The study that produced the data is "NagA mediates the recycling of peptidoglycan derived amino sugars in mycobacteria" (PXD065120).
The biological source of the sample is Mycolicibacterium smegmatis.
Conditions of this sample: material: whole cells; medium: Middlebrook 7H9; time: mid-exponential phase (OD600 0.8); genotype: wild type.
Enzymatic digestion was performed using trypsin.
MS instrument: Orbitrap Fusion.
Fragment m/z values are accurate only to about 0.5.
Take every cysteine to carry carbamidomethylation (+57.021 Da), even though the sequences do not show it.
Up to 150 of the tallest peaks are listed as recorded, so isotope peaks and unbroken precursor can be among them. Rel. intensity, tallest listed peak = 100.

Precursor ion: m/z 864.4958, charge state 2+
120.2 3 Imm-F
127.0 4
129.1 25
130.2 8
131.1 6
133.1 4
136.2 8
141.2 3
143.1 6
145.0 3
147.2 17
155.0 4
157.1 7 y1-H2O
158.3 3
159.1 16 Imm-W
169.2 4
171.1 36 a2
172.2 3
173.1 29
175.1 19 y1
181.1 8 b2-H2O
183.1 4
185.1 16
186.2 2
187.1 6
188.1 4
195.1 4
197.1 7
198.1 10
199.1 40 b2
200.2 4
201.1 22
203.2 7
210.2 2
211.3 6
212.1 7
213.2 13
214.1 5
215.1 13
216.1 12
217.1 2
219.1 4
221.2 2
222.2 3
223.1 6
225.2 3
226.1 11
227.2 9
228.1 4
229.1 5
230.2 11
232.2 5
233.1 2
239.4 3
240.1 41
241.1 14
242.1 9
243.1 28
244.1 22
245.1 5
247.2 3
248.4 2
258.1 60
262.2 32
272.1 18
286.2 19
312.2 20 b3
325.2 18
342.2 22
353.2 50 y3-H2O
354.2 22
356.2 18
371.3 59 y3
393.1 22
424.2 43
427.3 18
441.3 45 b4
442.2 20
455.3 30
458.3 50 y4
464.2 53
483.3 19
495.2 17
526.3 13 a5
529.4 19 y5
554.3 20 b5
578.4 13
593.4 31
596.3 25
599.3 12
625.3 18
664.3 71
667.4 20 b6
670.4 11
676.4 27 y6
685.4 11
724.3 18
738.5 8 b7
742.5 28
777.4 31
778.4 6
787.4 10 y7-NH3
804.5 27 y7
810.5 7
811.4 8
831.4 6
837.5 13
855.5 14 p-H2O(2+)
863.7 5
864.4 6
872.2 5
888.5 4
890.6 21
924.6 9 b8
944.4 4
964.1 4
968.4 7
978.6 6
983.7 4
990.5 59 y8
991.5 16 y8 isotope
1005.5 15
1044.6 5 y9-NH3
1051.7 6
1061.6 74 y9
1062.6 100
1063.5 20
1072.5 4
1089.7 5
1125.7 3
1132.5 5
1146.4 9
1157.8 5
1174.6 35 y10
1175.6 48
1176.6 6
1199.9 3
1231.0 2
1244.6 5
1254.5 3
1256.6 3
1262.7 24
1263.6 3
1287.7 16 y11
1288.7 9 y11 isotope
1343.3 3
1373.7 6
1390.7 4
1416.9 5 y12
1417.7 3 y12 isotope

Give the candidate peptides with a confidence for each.
VVIELLAWQFASPVR
P(correct): 0.99

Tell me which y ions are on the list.
y1, y3, y4, y5, y6, y7, y8, y9, y10, y11 and y12.

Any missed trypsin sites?
It has none.

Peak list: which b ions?
b2, b3, b4, b5, b6, b7 and b8.